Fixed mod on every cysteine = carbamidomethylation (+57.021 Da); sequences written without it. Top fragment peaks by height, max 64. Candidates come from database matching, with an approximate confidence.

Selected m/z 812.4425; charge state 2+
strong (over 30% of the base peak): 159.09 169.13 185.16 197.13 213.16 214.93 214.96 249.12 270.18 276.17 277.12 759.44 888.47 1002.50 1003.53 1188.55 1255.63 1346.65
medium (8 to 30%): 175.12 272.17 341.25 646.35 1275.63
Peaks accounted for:
| m/z | ion |
|---|---|
| 175.12 | y1 |
| 272.17 | y2 |
| 1002.50 | y8 |
| 1255.63 | y11 |
| 213.16 | b2 |
| 270.18 | b3 |
| 185.16 | a2 |
Sequences that fit:
1. VLGVPVGEIDMIEPR: 0.90
Mods: none
Chemical formula: C72H122N18O22S
Explained intensity: 35%
Backbone bonds with an ion: 6 of 14
Taxon: Mycobacterium tuberculosis
Observed mass: 1622.870 Da

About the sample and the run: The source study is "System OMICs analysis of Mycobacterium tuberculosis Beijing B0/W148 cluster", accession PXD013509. The sample is from Mycobacterium tuberculosis. Sample details: material: cells; medium: Middlebrook 7H9 with OADC; extract: whole-cell lysate, in-gel trypsin digest. Proteins were subjected to digestion with trypsin. Instrument used: Q Exactive.